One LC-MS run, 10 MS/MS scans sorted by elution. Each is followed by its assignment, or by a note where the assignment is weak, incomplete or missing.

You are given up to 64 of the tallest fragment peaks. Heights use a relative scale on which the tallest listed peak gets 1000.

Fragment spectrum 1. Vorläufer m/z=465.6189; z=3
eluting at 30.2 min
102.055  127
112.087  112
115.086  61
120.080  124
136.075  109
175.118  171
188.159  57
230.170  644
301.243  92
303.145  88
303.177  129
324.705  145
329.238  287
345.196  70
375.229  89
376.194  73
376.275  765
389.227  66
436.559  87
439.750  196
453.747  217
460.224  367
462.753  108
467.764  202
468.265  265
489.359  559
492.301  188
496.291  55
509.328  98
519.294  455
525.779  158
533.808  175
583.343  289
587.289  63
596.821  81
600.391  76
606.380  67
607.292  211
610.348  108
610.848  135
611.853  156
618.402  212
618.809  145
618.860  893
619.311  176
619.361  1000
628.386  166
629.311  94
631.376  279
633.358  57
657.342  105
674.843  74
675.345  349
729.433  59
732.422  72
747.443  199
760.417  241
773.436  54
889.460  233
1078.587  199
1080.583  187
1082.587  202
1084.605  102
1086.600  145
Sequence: (tmt)-VYREELK(tmt) - 99%
Ions assigned:
102.055  127 (imm. E)
112.087  112 (imm. R-NH3)
115.086  61 (?)
120.080  124 (?)
136.075  109 (imm. Y)
175.118  171 (?)
188.159  57 (?)
230.170  644 (whole tag)
301.243  92 (a1)
303.145  88 (?)
303.177  129 (?)
324.705  145 (b3++)
329.238  287 (b1)
345.196  70 (?)
375.229  89 (?)
376.194  73 (?)
376.275  765 (y1)
389.227  66 (b4++)
436.559  87 (?)
439.750  196 (?)
453.747  217 (b5++)
460.224  367 (?)
462.753  108 (?)
467.764  202 (?)
468.265  265 (?)
489.359  559 (y2)
492.301  188 (b2)
496.291  55 (?)
509.328  98 (?)
519.294  455 (?)
525.779  158 (?)
533.808  175 (y6++)
583.343  289 (?)
587.289  63 (?)
596.821  81 (?)
600.391  76 (y3-H2O)
606.380  67 (?)
607.292  211 (?)
610.348  108 (?)
610.848  135 (?)
611.853  156 (?)
618.402  212 (y3)
618.809  145 (?)
618.860  893 (?)
619.311  176 (?)
619.361  1000 (?)
628.386  166 (?)
629.311  94 (?)
631.376  279 (b3-NH3)
633.358  57 (?)
657.342  105 (?)
674.843  74 (?)
675.345  349 (?)
729.433  59 (y4-H2O)
732.422  72 (?)
747.443  199 (y4)
760.417  241 (b4-NH3)
773.436  54 (?)
889.460  233 (b5-NH3)
1078.587  199 (?)
1080.583  187 (?)
1082.587  202 (?)
1084.605  102 (?)
1086.600  145 (?)

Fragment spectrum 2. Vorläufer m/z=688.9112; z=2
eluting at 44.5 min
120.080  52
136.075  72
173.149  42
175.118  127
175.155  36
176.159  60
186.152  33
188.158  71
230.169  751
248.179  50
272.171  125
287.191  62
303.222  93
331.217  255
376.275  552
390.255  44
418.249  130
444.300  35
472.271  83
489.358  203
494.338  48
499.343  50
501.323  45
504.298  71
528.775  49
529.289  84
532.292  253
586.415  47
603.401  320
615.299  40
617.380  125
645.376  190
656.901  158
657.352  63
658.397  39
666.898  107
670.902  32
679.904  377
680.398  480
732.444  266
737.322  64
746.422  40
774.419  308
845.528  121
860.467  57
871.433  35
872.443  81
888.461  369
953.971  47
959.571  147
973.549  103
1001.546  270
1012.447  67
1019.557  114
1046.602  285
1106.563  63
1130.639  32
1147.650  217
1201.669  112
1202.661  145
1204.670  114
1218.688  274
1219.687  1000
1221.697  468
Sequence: (tmt)-TSNLENIK(tmt) - 99%
Ions assigned:
120.080  52 (?)
136.075  72 (?)
173.149  42 (?)
175.118  127 (?)
175.155  36 (?)
176.159  60 (?)
186.152  33 (?)
188.158  71 (?)
230.169  751 (whole tag)
248.179  50 (?)
272.171  125 (?)
287.191  62 (?)
303.222  93 (a1)
331.217  255 (b1)
376.275  552 (y1)
390.255  44 (a2)
418.249  130 (b2)
444.300  35 (?)
472.271  83 (?)
489.358  203 (y2)
494.338  48 (?)
499.343  50 (?)
501.323  45 (?)
504.298  71 (a3)
528.775  49 (?)
529.289  84 (?)
532.292  253 (b3)
586.415  47 (?)
603.401  320 (y3)
615.299  40 (?)
617.380  125 (a4)
645.376  190 (b4)
656.901  158 (?)
657.352  63 (?)
658.397  39 (?)
666.898  107 (?)
670.902  32 (?)
679.904  377 (parent-H2O++)
680.398  480 (parent-NH3++)
732.444  266 (y4)
737.322  64 (?)
746.422  40 (a5)
774.419  308 (b5)
845.528  121 (y5)
860.467  57 (a6)
871.433  35 (b6-NH3)
872.443  81 (?)
888.461  369 (b6)
953.971  47 (?)
959.571  147 (y6)
973.549  103 (a7)
1001.546  270 (b7)
1012.447  67 (?)
1019.557  114 (?)
1046.602  285 (y7)
1106.563  63 (?)
1130.639  32 (?)
1147.650  217 (?)
1201.669  112 (?)
1202.661  145 (?)
1204.670  114 (?)
1218.688  274 (?)
1219.687  1000 (?)
1221.697  468 (?)

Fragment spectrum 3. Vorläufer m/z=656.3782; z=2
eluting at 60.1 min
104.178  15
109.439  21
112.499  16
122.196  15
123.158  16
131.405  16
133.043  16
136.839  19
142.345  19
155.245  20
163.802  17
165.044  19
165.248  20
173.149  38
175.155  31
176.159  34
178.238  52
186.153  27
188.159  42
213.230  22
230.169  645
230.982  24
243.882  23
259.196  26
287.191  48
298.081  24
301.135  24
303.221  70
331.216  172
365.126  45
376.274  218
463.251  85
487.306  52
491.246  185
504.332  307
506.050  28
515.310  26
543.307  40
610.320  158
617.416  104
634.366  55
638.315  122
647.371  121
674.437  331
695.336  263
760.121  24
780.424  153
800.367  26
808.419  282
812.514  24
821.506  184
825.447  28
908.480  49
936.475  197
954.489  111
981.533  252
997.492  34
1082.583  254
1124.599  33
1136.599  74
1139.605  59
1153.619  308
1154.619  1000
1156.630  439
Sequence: (tmt)-TC(cam)FGIQK(tmt) - 99%
Ions assigned:
104.178  15 (?)
109.439  21 (?)
112.499  16 (?)
122.196  15 (?)
123.158  16 (?)
131.405  16 (?)
133.043  16 (imm. C(cam))
136.839  19 (?)
142.345  19 (?)
155.245  20 (?)
163.802  17 (?)
165.044  19 (?)
165.248  20 (?)
173.149  38 (?)
175.155  31 (?)
176.159  34 (?)
178.238  52 (?)
186.153  27 (?)
188.159  42 (?)
213.230  22 (?)
230.169  645 (whole tag)
230.982  24 (?)
243.882  23 (?)
259.196  26 (?)
287.191  48 (?)
298.081  24 (?)
301.135  24 (?)
303.221  70 (a1)
331.216  172 (b1)
365.126  45 (C(cam)FG internal)
376.274  218 (y1)
463.251  85 (a2)
487.306  52 (y2-NH3)
491.246  185 (b2)
504.332  307 (y2)
506.050  28 (?)
515.310  26 (?)
543.307  40 (?)
610.320  158 (a3)
617.416  104 (y3)
634.366  55 (?)
638.315  122 (b3)
647.371  121 (parent-H2O++)
674.437  331 (y4)
695.336  263 (b4)
760.121  24 (?)
780.424  153 (a5)
800.367  26 (?)
808.419  282 (b5)
812.514  24 (?)
821.506  184 (y5)
825.447  28 (?)
908.480  49 (a6)
936.475  197 (b6)
954.489  111 (?)
981.533  252 (y6)
997.492  34 (?)
1082.583  254 (?)
1124.599  33 (?)
1136.599  74 (?)
1139.605  59 (?)
1153.619  308 (?)
1154.619  1000 (?)
1156.630  439 (?)

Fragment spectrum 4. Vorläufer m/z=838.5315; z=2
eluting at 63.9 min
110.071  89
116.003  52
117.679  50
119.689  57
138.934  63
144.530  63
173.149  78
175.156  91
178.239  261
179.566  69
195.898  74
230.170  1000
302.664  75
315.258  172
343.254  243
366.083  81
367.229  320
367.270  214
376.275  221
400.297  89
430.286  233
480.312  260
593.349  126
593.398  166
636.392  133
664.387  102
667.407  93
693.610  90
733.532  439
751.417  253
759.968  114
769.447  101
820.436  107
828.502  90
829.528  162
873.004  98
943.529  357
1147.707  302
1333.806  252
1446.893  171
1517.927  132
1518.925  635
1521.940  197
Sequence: (tmt)-LSVGLEDK(tmt)K(tmt) - 99%
Ions assigned:
110.071  89 (?)
116.003  52 (?)
117.679  50 (?)
119.689  57 (?)
138.934  63 (?)
144.530  63 (?)
173.149  78 (?)
175.156  91 (?)
178.239  261 (?)
179.566  69 (?)
195.898  74 (?)
230.170  1000 (whole tag)
302.664  75 (?)
315.258  172 (a1)
343.254  243 (b1)
366.083  81 (?)
367.229  320 (?)
367.270  214 (?)
376.275  221 (y1)
400.297  89 (?)
430.286  233 (b2)
480.312  260 (?)
593.349  126 (?)
593.398  166 (?)
636.392  133 (?)
664.387  102 (?)
667.407  93 (y8++)
693.610  90 (?)
733.532  439 (y2)
751.417  253 (?)
759.968  114 (?)
769.447  101 (?)
820.436  107 (?)
828.502  90 (b6)
829.528  162 (parent-H2O++)
873.004  98 (?)
943.529  357 (b7)
1147.707  302 (y6)
1333.806  252 (y8)
1446.893  171 (?)
1517.927  132 (?)
1518.925  635 (?)
1521.940  197 (?)

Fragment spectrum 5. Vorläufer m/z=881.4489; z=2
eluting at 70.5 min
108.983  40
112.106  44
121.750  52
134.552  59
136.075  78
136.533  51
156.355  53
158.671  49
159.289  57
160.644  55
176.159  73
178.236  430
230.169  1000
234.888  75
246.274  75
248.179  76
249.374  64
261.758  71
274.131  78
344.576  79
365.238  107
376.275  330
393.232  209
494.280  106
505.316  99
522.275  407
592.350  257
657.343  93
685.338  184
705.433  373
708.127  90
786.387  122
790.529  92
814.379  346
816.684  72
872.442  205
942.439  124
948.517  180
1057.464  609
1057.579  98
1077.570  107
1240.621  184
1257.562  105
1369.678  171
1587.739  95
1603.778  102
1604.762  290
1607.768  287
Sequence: (tmt)-YEYEQDLSEK(tmt) - 99%
Ions assigned:
108.983  40 (?)
112.106  44 (?)
121.750  52 (?)
134.552  59 (?)
136.075  78 (imm. Y)
136.533  51 (?)
156.355  53 (?)
158.671  49 (?)
159.289  57 (?)
160.644  55 (?)
176.159  73 (?)
178.236  430 (?)
230.169  1000 (whole tag)
234.888  75 (?)
246.274  75 (?)
248.179  76 (?)
249.374  64 (?)
261.758  71 (?)
274.131  78 (?)
344.576  79 (?)
365.238  107 (a1)
376.275  330 (y1)
393.232  209 (b1)
494.280  106 (a2)
505.316  99 (y2)
522.275  407 (b2)
592.350  257 (y3)
657.343  93 (a3)
685.338  184 (b3)
705.433  373 (y4)
708.127  90 (?)
786.387  122 (a4)
790.529  92 (?)
814.379  346 (b4)
816.684  72 (?)
872.442  205 (parent-H2O++)
942.439  124 (b5)
948.517  180 (y6)
1057.464  609 (b6)
1057.579  98 (?)
1077.570  107 (y7)
1240.621  184 (y8)
1257.562  105 (?)
1369.678  171 (?)
1587.739  95 (?)
1603.778  102 (?)
1604.762  290 (?)
1607.768  287 (?)

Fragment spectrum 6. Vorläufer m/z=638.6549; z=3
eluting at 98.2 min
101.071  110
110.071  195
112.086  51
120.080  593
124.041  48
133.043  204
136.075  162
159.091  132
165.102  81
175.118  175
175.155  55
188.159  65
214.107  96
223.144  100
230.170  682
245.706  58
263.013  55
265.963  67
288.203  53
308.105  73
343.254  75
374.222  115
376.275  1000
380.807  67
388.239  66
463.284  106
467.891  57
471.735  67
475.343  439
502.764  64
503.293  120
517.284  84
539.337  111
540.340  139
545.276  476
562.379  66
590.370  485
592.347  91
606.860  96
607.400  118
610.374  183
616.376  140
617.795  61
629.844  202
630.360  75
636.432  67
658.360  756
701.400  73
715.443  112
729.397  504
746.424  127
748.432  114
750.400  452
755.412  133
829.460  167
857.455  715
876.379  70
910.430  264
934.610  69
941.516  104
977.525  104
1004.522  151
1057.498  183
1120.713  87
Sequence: (tmt)-EGEIAQFC(cam)C(cam)DVK(tmt) - 99%
Ions assigned:
101.071  110 (imm. Q)
110.071  195 (?)
112.086  51 (?)
120.080  593 (imm. F)
124.041  48 (?)
133.043  204 (imm. C(cam))
136.075  162 (?)
159.091  132 (?)
165.102  81 (?)
175.118  175 (?)
175.155  55 (?)
188.159  65 (?)
214.107  96 (?)
223.144  100 (?)
230.170  682 (whole tag)
245.706  58 (?)
263.013  55 (?)
265.963  67 (?)
288.203  53 (?)
308.105  73 (FC(cam) internal)
343.254  75 (?)
374.222  115 (?)
376.275  1000 (y1)
380.807  67 (?)
388.239  66 (a2)
463.284  106 (?)
467.891  57 (?)
471.735  67 (?)
475.343  439 (y2)
502.764  64 (?)
503.293  120 (?)
517.284  84 (a3)
539.337  111 (?)
540.340  139 (?)
545.276  476 (b3)
562.379  66 (?)
590.370  485 (y3)
592.347  91 (?)
606.860  96 (?)
607.400  118 (?)
610.374  183 (?)
616.376  140 (?)
617.795  61 (?)
629.844  202 (?)
630.360  75 (a4)
636.432  67 (?)
658.360  756 (b4)
701.400  73 (a5)
715.443  112 (?)
729.397  504 (b5)
746.424  127 (?)
748.432  114 (?)
750.400  452 (y4)
755.412  133 (?)
829.460  167 (a6)
857.455  715 (b6)
876.379  70 (?)
910.430  264 (y5)
934.610  69 (?)
941.516  104 (?)
977.525  104 (?)
1004.522  151 (b7)
1057.498  183 (y6)
1120.713  87 (?)

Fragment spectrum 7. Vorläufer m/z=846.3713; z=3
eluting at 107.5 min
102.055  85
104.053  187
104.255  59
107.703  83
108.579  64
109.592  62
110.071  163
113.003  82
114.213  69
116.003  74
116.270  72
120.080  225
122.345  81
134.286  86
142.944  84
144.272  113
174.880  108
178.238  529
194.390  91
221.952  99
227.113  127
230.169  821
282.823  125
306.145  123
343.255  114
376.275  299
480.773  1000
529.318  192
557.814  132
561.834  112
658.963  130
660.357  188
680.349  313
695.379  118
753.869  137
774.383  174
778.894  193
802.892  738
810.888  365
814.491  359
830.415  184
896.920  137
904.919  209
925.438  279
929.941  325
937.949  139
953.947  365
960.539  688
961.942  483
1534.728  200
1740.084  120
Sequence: (tmt)-EEK(tmt)DPGMGGMGGMGGGM(ox)GGGM(ox)F - 60%; else (tmt)-EEK(tmt)DPGMGGM(ox)GGMGGGMGGGM(ox)F - 10%; else (tmt)-EEK(tmt)DPGMGGMGGM(ox)GGGMGGGM(ox)F - 5%; else (tmt)-EEK(tmt)DPGMGGM(ox)GGMGGGM(ox)GGGMF - 5%
These differ only in where the modification sits.
Ions assigned under the best match:
102.055  85 (imm. E)
104.053  187 (imm. M)
104.255  59 (?)
107.703  83 (?)
108.579  64 (?)
109.592  62 (?)
110.071  163 (?)
113.003  82 (?)
114.213  69 (?)
116.003  74 (?)
116.270  72 (?)
120.080  225 (imm. F)
122.345  81 (?)
134.286  86 (?)
142.944  84 (?)
144.272  113 (?)
174.880  108 (?)
178.238  529 (?)
194.390  91 (?)
221.952  99 (?)
227.113  127 (?)
230.169  821 (whole tag)
282.823  125 (?)
306.145  123 (y3-CH4SO)
343.255  114 (?)
376.275  299 (?)
480.773  1000 (b4++)
529.318  192 (?)
557.814  132 (b6++)
561.834  112 (?)
658.963  130 (?)
660.357  188 (?)
680.349  313 (b9++)
695.379  118 (?)
753.869  137 (?)
774.383  174 (b11++)
778.894  193 (?)
802.892  738 (b12++)
810.888  365 (?)
814.491  359 (?)
830.415  184 (?)
896.920  137 (b14++)
904.919  209 (?)
925.438  279 (b15++)
929.941  325 (?)
937.949  139 (?)
953.947  365 (b16++)
960.539  688 (b4)
961.942  483 (?)
1534.728  200 (?)
1740.084  120 (?)

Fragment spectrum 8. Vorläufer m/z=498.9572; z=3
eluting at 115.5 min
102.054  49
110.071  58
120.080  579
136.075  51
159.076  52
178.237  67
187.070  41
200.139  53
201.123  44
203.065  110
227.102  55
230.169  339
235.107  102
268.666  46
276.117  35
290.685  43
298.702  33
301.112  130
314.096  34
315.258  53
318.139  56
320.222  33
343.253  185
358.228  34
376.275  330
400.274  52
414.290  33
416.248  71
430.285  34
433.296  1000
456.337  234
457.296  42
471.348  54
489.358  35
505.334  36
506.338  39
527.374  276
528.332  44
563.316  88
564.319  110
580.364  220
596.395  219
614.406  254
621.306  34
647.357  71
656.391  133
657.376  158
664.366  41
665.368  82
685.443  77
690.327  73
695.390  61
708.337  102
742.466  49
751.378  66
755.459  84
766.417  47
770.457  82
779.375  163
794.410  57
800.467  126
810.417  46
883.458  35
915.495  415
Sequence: (tmt)-LLASADDFGK(tmt) - 99%
Ions assigned:
102.054  49 (?)
110.071  58 (?)
120.080  579 (imm. F)
136.075  51 (?)
159.076  52 (AS internal)
178.237  67 (?)
187.070  41 (AD internal)
200.139  53 (?)
201.123  44 (?)
203.065  110 (?)
227.102  55 (?)
230.169  339 (whole tag)
235.107  102 (?)
268.666  46 (?)
276.117  35 (?)
290.685  43 (y3++)
298.702  33 (?)
301.112  130 (?)
314.096  34 (?)
315.258  53 (a1)
318.139  56 (?)
320.222  33 (?)
343.253  185 (b1)
358.228  34 (?)
376.275  330 (y1)
400.274  52 (?)
414.290  33 (?)
416.248  71 (?)
430.285  34 (?)
433.296  1000 (y2)
456.337  234 (b2)
457.296  42 (?)
471.348  54 (?)
489.358  35 (?)
505.334  36 (?)
506.338  39 (?)
527.374  276 (b3)
528.332  44 (?)
563.316  88 (?)
564.319  110 (?)
580.364  220 (y3)
596.395  219 (b4-H2O)
614.406  254 (b4)
621.306  34 (?)
647.357  71 (?)
656.391  133 (?)
657.376  158 (?)
664.366  41 (?)
665.368  82 (?)
685.443  77 (b5)
690.327  73 (?)
695.390  61 (y4)
708.337  102 (?)
742.466  49 (?)
751.378  66 (?)
755.459  84 (?)
766.417  47 (?)
770.457  82 (?)
779.375  163 (?)
794.410  57 (?)
800.467  126 (b6)
810.417  46 (y5)
883.458  35 (?)
915.495  415 (b7)

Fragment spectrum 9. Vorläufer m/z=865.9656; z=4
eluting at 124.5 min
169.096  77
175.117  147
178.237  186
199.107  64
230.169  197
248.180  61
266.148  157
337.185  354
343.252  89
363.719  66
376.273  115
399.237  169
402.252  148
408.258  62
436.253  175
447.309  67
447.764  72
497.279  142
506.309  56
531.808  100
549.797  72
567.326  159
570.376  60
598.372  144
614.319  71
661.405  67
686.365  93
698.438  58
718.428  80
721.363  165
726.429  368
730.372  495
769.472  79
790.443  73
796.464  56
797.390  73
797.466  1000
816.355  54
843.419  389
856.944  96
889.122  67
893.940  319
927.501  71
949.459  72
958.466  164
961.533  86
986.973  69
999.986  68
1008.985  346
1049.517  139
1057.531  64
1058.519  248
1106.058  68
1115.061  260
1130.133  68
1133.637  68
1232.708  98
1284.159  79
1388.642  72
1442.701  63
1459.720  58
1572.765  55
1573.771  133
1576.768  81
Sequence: (tmt)-TAPVQAPPAAVIVTETPEPAMTSGVYRPPGAR - 90%
Ions assigned:
169.096  77 (AP internal)
175.117  147 (y1)
178.237  186 (?)
199.107  64 (TP internal)
230.169  197 (whole tag)
248.180  61 (?)
266.148  157 (APP internal)
337.185  354 (APPA internal)
343.252  89 (?)
363.719  66 (?)
376.273  115 (?)
399.237  169 (?)
402.252  148 (b2)
408.258  62 (?)
436.253  175 (PPAAV internal)
447.309  67 (?)
447.764  72 (?)
497.279  142 (y5)
506.309  56 (?)
531.808  100 (?)
549.797  72 (?)
567.326  159 (?)
570.376  60 (a4)
598.372  144 (b4)
614.319  71 (?)
661.405  67 (?)
686.365  93 (?)
698.438  58 (a5)
718.428  80 (?)
721.363  165 (y14-H2O++)
726.429  368 (b5)
730.372  495 (y14++)
769.472  79 (a6)
790.443  73 (?)
796.464  56 (?)
797.390  73 (?)
797.466  1000 (b6)
816.355  54 (?)
843.419  389 (y16++)
856.944  96 (?)
889.122  67 (?)
893.940  319 (y17++)
927.501  71 (?)
949.459  72 (y18-H2O++)
958.466  164 (y18++)
961.533  86 (?)
986.973  69 (?)
999.986  68 (y19-H2O++)
1008.985  346 (y19++)
1049.517  139 (y20-H2O++)
1057.531  64 (?)
1058.519  248 (y20++)
1106.058  68 (y21-H2O++)
1115.061  260 (y21++)
1130.133  68 (?)
1133.637  68 (b10)
1232.708  98 (b11)
1284.159  79 (y25++)
1388.642  72 (?)
1442.701  63 (y14-NH3)
1459.720  58 (?)
1572.765  55 (?)
1573.771  133 (?)
1576.768  81 (?)

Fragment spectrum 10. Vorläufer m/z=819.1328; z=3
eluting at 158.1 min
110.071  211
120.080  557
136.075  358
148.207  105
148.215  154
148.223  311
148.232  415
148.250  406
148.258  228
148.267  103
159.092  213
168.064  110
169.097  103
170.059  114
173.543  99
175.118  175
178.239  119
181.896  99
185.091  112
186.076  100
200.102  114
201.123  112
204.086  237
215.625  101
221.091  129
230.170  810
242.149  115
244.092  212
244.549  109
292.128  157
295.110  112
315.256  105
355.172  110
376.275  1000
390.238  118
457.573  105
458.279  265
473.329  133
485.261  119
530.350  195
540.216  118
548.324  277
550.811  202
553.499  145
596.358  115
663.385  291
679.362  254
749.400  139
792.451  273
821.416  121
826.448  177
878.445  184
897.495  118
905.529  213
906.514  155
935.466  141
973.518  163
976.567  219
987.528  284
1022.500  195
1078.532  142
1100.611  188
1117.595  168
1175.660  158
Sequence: (tmt)-IISSNQDLLAVVFYGTEK(tmt) - 90%
Ions assigned:
110.071  211 (?)
120.080  557 (imm. F)
136.075  358 (imm. Y)
148.207  105 (?)
148.215  154 (?)
148.223  311 (?)
148.232  415 (?)
148.250  406 (?)
148.258  228 (?)
148.267  103 (?)
159.092  213 (?)
168.064  110 (?)
169.097  103 (?)
170.059  114 (?)
173.543  99 (?)
175.118  175 (?)
178.239  119 (?)
181.896  99 (?)
185.091  112 (?)
186.076  100 (?)
200.102  114 (?)
201.123  112 (?)
204.086  237 (?)
215.625  101 (?)
221.091  129 (?)
230.170  810 (whole tag)
242.149  115 (?)
244.092  212 (?)
244.549  109 (?)
292.128  157 (?)
295.110  112 (?)
315.256  105 (a1)
355.172  110 (?)
376.275  1000 (y1)
390.238  118 (?)
457.573  105 (?)
458.279  265 (?)
473.329  133 (?)
485.261  119 (?)
530.350  195 (?)
540.216  118 (?)
548.324  277 (?)
550.811  202 (?)
553.499  145 (?)
596.358  115 (?)
663.385  291 (y4)
679.362  254 (?)
749.400  139 (?)
792.451  273 (y12++)
821.416  121 (?)
826.448  177 (y5)
878.445  184 (?)
897.495  118 (?)
905.529  213 (?)
906.514  155 (?)
935.466  141 (?)
973.518  163 (y6)
976.567  219 (?)
987.528  284 (b7)
1022.500  195 (?)
1078.532  142 (?)
1100.611  188 (b8)
1117.595  168 (?)
1175.660  158 (?)

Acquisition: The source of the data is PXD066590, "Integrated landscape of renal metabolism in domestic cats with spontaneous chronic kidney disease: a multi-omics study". The sample derives from Felis catus. Recorded for this sample: material: kidney cortex. Digestion was done with trypsin. Data acquired on Orbitrap Fusion Lumos.